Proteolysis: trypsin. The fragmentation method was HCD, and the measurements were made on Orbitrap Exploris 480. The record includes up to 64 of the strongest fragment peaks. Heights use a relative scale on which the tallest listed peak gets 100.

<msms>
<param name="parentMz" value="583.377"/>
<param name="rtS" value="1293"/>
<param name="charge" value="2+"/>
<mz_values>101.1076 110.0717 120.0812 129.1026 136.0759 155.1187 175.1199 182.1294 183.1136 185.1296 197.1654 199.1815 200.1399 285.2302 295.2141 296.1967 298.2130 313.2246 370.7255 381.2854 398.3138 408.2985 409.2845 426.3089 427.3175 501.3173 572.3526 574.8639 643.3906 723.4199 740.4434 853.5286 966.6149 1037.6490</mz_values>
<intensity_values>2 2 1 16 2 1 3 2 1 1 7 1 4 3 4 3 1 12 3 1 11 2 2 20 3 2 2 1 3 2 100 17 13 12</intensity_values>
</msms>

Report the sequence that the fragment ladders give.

The precursor's neutral mass is 1164.739 Da, given m/z 583.377 and charge 2+.

Take water plus a proton (19.018) as the start and read the y series from the C-terminus:
y1 175.1199: +156.1021 = R
y ion 501.3173: +326.1974 = a gap (residues unknown)
y ion 572.3526: +71.0353 = A
y ion 643.3906: +71.0380 = A
y ion 740.4434: +97.0528 = P
y ion 853.5286: +113.0852 = L/I
y ion 966.6149: +113.0863 = L/I
y ion 1037.6490: +71.0341 = A
MH+ - last y ion: 128.10 = K

We read the b series from the N-terminus, starting from a proton (1.007):
b2 200.1399: +199.1326 = a mass that would fit A + K
b3 313.2246: +113.0847 = L/I
b4 426.3089: +113.0843 = L/I

These singly charged ions give only part of the sequence: KALLPAA[gap 326.1974]R. L is written for L/I.

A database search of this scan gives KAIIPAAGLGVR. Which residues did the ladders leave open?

326.1974 = GLGV (calculated 326.195)
Total: 1164.734 Da calculated, 1164.739 Da from the precursor.

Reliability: 0.99
Fragment assignments: [(101.11, "a1+"), (175.12, "y1+"), (182.13, "b2-H2O+"), (183.11, "b2-NH3+"), (185.13, "internal AI"), (200.14, "b2+"), (285.23, "a3+"), (295.21, "b3-H2O+"), (296.20, "b3-NH3+"), (298.21, "internal AII"), (313.22, "b3+"), (370.73, "y8++"), (398.31, "a4+"), (408.30, "b4-H2O+"), (409.28, "b4-NH3+"), (426.31, "b4+"), (501.32, "y5+"), (572.35, "y6+"), (574.86, "precursor-NH3++"), (643.39, "y7+"), (723.42, "y8-NH3+"), (740.44, "y8+"), (853.53, "y9+"), (966.61, "y10+"), (1037.65, "y11+")]